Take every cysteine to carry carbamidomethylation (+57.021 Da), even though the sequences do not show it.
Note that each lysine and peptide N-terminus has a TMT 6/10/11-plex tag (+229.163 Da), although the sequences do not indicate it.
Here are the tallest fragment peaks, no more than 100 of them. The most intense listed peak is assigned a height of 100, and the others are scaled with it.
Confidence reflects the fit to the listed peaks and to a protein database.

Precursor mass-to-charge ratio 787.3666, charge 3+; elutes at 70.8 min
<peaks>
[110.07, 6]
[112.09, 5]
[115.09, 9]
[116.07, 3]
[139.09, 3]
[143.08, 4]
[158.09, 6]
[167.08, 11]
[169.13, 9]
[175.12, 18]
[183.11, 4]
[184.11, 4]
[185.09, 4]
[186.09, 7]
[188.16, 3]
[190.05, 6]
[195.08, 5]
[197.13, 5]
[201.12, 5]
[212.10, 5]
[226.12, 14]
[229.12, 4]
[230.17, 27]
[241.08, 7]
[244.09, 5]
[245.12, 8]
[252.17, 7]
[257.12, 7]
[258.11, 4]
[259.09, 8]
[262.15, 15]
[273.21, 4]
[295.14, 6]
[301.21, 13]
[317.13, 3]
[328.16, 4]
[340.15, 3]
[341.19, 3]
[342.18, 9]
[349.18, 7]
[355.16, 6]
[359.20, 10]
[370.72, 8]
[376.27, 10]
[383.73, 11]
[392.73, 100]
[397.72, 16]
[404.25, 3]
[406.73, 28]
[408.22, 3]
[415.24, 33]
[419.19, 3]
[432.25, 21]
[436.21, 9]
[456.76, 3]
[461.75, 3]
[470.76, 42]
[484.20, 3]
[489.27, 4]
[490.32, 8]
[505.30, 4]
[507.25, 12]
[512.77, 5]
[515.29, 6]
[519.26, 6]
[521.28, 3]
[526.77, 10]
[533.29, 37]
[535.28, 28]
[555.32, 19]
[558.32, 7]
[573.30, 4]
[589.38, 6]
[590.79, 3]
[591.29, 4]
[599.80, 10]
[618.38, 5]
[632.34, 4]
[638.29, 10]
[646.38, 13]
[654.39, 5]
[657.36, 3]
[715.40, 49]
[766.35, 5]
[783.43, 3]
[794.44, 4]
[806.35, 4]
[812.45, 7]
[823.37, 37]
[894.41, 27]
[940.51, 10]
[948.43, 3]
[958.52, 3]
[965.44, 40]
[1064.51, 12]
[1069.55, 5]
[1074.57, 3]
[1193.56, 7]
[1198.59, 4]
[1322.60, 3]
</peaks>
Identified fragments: y1 at 175.12 | y2 at 262.15 | y3 at 349.18 | y4 at 436.21 | y5 at 507.25 | y6 at 638.29 | y7 at 766.35 | y8 at 823.37 | y9 at 894.41 | y10 at 965.44 | y11 at 1064.51 | y12 at 1193.56 | y13 at 1322.60 | b1 at 301.21 | b2 at 432.25 | b3 at 533.29 | b4 at 646.38 | y1-NH3 at 158.09 | y2-NH3 at 245.12 | y4-NH3 at 419.19 | y8-NH3 at 806.35 | b3-H2O at 515.29 | b5-H3PO4 at 715.40 | b6-H3PO4 at 812.45 | b7-H3PO4 at 940.51 | b8-H3PO4 at 1069.55 | b9-H3PO4 at 1198.59 | a1 at 273.21 | a2 at 404.25 | a3 at 505.30 | a4 at 618.38 | internal-AGQ at 257.12 | internal-GQM at 317.13 | internal-AAGQ at 328.16 | internal-PQE at 355.16 | internal-PQEE at 484.20 | imm R-NH3 at 112.09 | tag ion at 230.17
Call: AMTLS[Phospho]PQEEVAAGQMASSSR
Assignment confidence: 0.99
Mods: phosphorylation on S5
Precursor error: +1.2 ppm
Organism: Homo sapiens
Measured neutral mass: 2359.078 Da
Order not shown by the fragments: S5-Q7

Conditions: The sample was obtained from Homo sapiens. Sample conditions: material: biliary tract cancer cells; strain: KKU-055; time: 30 min; extract: Fe(III)-IMAC phosphopeptide enrichment. Digestion of the proteins employed trypsin. The measurements were made on Q Exactive.